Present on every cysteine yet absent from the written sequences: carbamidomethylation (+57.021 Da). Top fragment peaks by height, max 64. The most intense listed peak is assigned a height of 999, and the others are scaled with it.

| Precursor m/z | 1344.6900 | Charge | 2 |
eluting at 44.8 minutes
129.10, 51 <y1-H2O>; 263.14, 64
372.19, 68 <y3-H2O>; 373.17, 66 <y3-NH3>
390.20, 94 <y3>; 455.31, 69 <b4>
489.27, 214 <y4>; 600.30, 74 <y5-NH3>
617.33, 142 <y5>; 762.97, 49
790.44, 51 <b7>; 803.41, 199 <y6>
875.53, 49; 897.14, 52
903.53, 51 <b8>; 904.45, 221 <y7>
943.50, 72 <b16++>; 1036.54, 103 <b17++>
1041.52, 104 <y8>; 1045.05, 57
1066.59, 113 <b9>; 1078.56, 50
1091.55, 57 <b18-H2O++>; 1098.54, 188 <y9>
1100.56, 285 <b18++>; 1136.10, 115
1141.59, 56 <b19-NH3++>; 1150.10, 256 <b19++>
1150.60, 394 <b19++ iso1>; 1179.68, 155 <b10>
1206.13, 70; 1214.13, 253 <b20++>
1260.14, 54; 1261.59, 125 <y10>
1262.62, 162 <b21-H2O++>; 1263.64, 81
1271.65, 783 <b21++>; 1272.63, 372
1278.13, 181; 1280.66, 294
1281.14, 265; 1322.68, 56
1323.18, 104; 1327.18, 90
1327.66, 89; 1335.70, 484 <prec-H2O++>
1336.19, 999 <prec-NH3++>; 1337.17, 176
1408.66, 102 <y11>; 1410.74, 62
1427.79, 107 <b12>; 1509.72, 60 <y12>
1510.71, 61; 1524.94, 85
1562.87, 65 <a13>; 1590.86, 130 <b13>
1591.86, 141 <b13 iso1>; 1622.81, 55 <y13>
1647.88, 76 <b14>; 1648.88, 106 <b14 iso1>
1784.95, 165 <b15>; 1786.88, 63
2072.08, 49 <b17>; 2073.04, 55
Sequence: LGKRMGFLYLTFYGHTWQVQDK
Conf.: secure, 99%
Mods: none
Molecular formula: C127H186N32O31S
Precursor error: -1.0 ppm
Backbone bonds with an ion: 16 of 21
Source protein: Gamma-butyrobetaine dioxygenase (BBOX1, O75936)
Protein's organism: Homo sapiens
Neutral mass: 2687.365 Da

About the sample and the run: Taxonomy: Homo sapiens. Digestion enzyme: trypsin. Which fragmentation method? HCD.